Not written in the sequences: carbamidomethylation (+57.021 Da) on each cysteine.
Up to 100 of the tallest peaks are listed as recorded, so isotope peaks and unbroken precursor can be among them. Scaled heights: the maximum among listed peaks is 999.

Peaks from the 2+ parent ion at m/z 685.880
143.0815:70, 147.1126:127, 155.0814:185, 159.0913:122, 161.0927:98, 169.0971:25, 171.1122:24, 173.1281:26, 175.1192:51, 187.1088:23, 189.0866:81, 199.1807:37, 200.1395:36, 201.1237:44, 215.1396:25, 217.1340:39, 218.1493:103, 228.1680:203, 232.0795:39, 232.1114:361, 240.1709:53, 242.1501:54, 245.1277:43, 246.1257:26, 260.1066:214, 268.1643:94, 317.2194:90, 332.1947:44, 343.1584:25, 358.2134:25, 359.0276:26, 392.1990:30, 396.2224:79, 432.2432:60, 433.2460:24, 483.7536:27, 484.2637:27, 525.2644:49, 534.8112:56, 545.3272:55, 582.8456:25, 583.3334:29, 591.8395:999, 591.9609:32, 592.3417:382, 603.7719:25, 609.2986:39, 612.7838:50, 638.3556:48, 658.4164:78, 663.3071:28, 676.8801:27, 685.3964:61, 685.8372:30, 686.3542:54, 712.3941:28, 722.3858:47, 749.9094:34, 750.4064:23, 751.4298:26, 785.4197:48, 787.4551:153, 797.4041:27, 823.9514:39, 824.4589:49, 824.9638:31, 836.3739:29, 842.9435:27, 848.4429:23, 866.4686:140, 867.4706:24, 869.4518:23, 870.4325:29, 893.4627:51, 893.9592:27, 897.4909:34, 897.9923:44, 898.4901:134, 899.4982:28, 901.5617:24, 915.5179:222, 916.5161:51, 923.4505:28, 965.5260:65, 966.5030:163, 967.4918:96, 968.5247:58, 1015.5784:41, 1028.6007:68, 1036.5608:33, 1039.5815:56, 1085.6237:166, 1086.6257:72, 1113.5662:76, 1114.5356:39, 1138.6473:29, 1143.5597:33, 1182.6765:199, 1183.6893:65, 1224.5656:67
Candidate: STPGIQELLDVAK [0.99]
Elemental formula: C60H103N15O21
Calculated monoisotopic mass: 1369.7453 Da
Matched intensity: 53%
Bonds covered: 11 of 12
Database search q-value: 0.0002
Peaks accounted for:
m/z 147.11: y1
m/z 155.08: internal PG
m/z 161.09: a2
m/z 171.11: internal GI
m/z 189.09: b2
m/z 200.14: y2-H2O
m/z 201.12: y2-NH3
m/z 218.15: y2
m/z 242.15: internal IQ
m/z 268.16: internal PGI
m/z 317.22: y3
m/z 343.16: b4
m/z 396.22: internal PGIQ
m/z 432.24: y4
m/z 433.25: y4 iso1
m/z 525.26: internal PGIQE
m/z 545.33: y5
m/z 582.85: y11-H2O++
m/z 583.33: y11-NH3++
m/z 591.84: y11++
m/z 592.34: y11++ iso1
m/z 658.42: y6
m/z 676.88: precursor-H2O++
m/z 787.46: y7
m/z 897.49: y8-H2O
m/z 898.49: y8-NH3
m/z 899.50: y8-NH3 iso1
m/z 915.52: y8
m/z 916.52: y8 iso1
m/z 1028.60: y9
m/z 1085.62: y10
m/z 1086.63: y10 iso1
m/z 1182.68: y11
m/z 1183.69: y11 iso1
Probably mixed in: CVFPFIYNGQK (2+), giving b2 260.11, y3 332.19, y5 609.30, y6 722.39, y7 869.45, y8 966.50, y9 1113.57

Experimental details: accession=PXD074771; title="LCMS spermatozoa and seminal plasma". The sample analysed here came from Equus caballus. Sample details: material: seminal plasma. The protease here was trypsin. Fragmentation: HCD; instrument: Q Exactive HF.